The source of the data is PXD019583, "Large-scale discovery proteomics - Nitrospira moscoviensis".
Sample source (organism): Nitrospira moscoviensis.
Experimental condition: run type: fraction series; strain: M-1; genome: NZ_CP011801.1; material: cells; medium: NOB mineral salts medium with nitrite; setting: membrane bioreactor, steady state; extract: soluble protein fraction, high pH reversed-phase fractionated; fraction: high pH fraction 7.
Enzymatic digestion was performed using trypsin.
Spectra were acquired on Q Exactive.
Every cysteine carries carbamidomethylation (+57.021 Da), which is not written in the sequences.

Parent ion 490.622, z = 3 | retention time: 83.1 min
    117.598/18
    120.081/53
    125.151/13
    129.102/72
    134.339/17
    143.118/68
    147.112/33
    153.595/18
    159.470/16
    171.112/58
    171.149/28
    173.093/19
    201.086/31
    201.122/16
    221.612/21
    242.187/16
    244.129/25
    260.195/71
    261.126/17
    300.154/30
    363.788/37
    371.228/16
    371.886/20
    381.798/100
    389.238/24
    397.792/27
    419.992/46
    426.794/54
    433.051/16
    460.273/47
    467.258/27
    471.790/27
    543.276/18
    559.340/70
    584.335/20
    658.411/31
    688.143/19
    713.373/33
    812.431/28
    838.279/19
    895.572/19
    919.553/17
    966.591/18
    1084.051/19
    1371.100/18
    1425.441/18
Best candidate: GIDKAVEVVVAELK
Chance of being right: 0.99
Lower-ranked matches: none
Mods: none
Molecular formula: C66H116N16O21
Monoisotopic mass: 1468.8501 Da
Bonds covered: 9 of 13
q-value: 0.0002
Protein: Chaperonin GroEL (groEL, A0A0K2G9S5)
Position in protein: 118-131
Species: Nitrospira moscoviensis
Precursor neutral mass: 1468.844 Da
Residues the ladder does not order: G1-I2, D3-V6
Fragment assignments:
    117.598/18 = ?
    120.081/53 = ?
    125.151/13 = ?
    129.102/72 = y1-H2O+
    134.339/17 = ?
    143.118/68 = a2+
    147.112/33 = y1+
    153.595/18 = ?
    159.470/16 = ?
    171.112/58 = b2+
    171.149/28 = ?
    173.093/19 = ?
    201.086/31 = ?
    201.122/16 = ?
    221.612/21 = ?
    242.187/16 = ?
    244.129/25 = ?
    260.195/71 = y2+
    261.126/17 = ?
    300.154/30 = internal AVE
    363.788/37 = ?
    371.228/16 = y3-H2O+
    371.886/20 = ?
    381.798/100 = ?
    389.238/24 = y3+
    397.792/27 = ?
    419.992/46 = ?
    426.794/54 = ?
    433.051/16 = ?
    460.273/47 = y4+
    467.258/27 = b5-H2O+
    471.790/27 = ?
    543.276/18 = ?
    559.340/70 = y5+
    584.335/20 = b6+
    658.411/31 = y6+
    688.143/19 = ?
    713.373/33 = b7+
    812.431/28 = b8+
    838.279/19 = ?
    895.572/19 = ?
    919.553/17 = ?
    966.591/18 = ?
    1084.051/19 = ?
    1371.100/18 = ?
    1425.441/18 = ?